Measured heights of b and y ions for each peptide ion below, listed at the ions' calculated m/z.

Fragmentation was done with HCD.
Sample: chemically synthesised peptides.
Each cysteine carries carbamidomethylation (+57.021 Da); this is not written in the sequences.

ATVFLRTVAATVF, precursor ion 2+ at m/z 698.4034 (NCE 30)
166.086 41 y1
173.092 23 b2
265.155 52 y2
272.160 10 b3
366.202 3 y3
395.235 5 b7²⁺
419.229 10 b4
444.769 14 b8²⁺
480.287 29 b9²⁺
515.806 11 b10²⁺
566.330 14 b11²⁺
688.414 15 b6
789.462 14 b7
864.494 8 y8
888.530 47 b8
959.567 56 b9
977.578 7 y9
1030.604 74 b10
1124.646 10 y10
1131.652 100 b11
1230.720 17 b12

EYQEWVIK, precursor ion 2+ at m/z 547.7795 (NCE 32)
147.113 86 y1
260.197 100 y2
293.113 7 b2
359.265 51 y3
421.172 6 b3
545.345 69 y4
674.387 87 y5
802.446 76 y6
965.509 8 y7

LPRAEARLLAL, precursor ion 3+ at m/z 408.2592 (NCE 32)
132.102 23 y1
203.139 6 y2
397.735 28 b7²⁺
454.277 24 b8²⁺
506.817 3 y9²⁺
510.819 47 b9²⁺
546.338 46 b10²⁺
555.343 100 y10²⁺
567.325 4 b5
656.445 3 y6
856.525 3 y8

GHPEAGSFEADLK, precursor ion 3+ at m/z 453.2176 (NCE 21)
147.113 9 y1
195.088 20 b2
246.614 2 b5²⁺
260.197 42 y2
275.124 4 b6²⁺
288.155 2 y5²⁺
318.640 12 b7²⁺
361.690 35 y6²⁺
375.224 8 y3
392.175 5 b8²⁺
405.206 8 y7²⁺
421.183 6 b4
446.261 66 y4
456.696 6 b9²⁺
492.220 11 b5
549.242 36 b6
575.304 100 y5
582.283 7 y11²⁺
636.274 61 b7
722.372 37 y6
783.342 15 b8
809.404 6 y7
866.425 2 y8
912.385 2 b9

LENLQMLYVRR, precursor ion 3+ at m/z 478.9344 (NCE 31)
175.119 7 y1
243.134 12 b2
357.177 4 b3
419.242 4 y6²⁺
483.271 15 y7²⁺
539.813 16 y8²⁺
596.835 100 y9²⁺
661.356 65 y10²⁺
837.476 2 y6

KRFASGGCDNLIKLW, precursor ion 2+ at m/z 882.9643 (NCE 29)
205.097 6 y1
285.203 3 b2
318.181 10 y2
446.276 31 y3
490.224 4 b9²⁺
503.309 2 b4
547.246 22 b10²⁺
559.360 3 y4
603.788 70 b11²⁺
660.330 51 b12²⁺
724.377 42 b13²⁺
780.919 100 b14²⁺
786.487 3 y6
979.441 14 b9
1093.484 7 b10
1206.568 15 b11
1319.652 24 b12
1447.747 2 b13

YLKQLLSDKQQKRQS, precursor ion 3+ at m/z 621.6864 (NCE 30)
106.050 4 y1
277.155 14 b2
387.714 2 y6²⁺
390.210 8 y3
405.250 4 b3
451.762 35 y7²⁺
509.275 6 y8²⁺
518.305 8 y4
533.308 12 b4
552.791 18 y9²⁺
609.333 33 y10²⁺
646.363 14 y5
665.875 55 y11²⁺
729.905 69 y12²⁺
774.422 10 y6
793.952 100 y13²⁺
850.494 18 y14²⁺
902.517 6 y7
961.535 4 b8
1017.544 2 y8
1104.576 4 y9
1217.689 4 b10

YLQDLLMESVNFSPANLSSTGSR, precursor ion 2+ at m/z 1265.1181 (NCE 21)
175.119 6 y1
262.151 3 y2
319.172 13 y3
405.213 2 b3
420.220 9 y4
507.252 17 y5
520.240 7 b4
594.284 30 y6
633.324 14 b5
707.368 12 y7
746.408 25 b6
821.411 12 y8
877.449 18 b7
892.448 4 y9
989.501 100 y10
1006.491 31 b8
1076.533 95 y11
1093.523 13 b9
1127.044 7 y21²⁺
1192.592 10 b10
1223.601 28 y12
1306.635 11 b11
1337.644 62 y13
1436.713 21 y14
1453.703 38 b12
1523.745 42 y15
1540.735 26 b13
1652.787 21 y16
1708.825 3 b15
1783.828 17 y17
1896.912 7 y18